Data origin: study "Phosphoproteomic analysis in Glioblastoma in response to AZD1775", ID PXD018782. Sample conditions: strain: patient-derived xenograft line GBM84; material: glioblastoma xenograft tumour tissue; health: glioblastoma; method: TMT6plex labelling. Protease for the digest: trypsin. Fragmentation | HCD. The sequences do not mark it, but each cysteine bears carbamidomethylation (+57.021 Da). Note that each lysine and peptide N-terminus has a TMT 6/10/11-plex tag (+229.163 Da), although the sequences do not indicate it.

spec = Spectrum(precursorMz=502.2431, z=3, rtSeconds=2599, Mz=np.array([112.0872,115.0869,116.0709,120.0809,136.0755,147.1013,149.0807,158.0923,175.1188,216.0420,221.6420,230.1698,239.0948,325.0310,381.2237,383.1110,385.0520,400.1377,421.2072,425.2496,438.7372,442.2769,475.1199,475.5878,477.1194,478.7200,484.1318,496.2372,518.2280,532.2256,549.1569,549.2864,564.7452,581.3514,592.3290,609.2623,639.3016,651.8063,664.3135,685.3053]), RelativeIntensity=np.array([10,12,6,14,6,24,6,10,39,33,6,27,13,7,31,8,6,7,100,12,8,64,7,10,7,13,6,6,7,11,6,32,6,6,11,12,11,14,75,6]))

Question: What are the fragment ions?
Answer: y1 +R = 175.1188; y4 +PGL = 442.2769; y4²⁺ = 221.6420; y6²⁺ +Y[Phospho]R = 421.2072; y7²⁺ +D = 478.7200; y9²⁺ +GD = 564.7452; b3 +FGD = 549.2864; b4 +D = 664.3135; b6²⁺ +Y[Phospho]R = 532.2256; b8²⁺ +PG = 609.2623; y1-NH3 = 158.0923; y4-NH3 = 425.2496; y5-NH3 = 581.3514; prec-H2O³⁺ = 496.2372; int(Y[Phospho]R) = 400.1377; R-NH3 immonium = 112.0872; F immonium = 120.0809; Y immonium = 136.0755; Y(ph) immonium = 216.0420; cleaved tag = 230.1698

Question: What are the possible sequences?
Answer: FGDDY[Phospho]RPGLR
ID confidence: 99%
Lower-ranked matches: none close

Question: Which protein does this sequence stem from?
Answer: Heparan sulfate 2-O-sulfotransferase 1 (HS2ST1, Q7LGA3), residues 179 to 188.

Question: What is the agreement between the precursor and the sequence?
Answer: The expected m/z is 502.2431, making the error 0.0 ppm.

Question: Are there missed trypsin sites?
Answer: There are none.

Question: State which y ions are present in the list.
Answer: y1, y4, y6, y7 and y9.